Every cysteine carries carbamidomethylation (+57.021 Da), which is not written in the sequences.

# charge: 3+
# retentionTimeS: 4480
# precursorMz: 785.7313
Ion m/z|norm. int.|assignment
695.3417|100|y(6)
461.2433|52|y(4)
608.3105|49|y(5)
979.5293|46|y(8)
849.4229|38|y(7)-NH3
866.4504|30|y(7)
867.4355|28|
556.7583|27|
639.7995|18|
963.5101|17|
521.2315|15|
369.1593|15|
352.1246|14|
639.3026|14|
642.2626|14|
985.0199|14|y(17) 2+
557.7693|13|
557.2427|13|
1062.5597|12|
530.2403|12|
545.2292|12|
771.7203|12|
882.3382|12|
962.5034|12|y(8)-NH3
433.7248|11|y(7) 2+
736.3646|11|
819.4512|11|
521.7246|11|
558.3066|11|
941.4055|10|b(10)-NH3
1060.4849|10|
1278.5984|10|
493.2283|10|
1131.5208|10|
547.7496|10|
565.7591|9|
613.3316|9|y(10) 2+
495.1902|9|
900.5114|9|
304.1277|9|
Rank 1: GGGSQGNTWLTAFVLK(carb)SFSQAR
Confidence in the match: 40%

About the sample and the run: The proteins had been digested by trypsin. The measurements were made on maXis.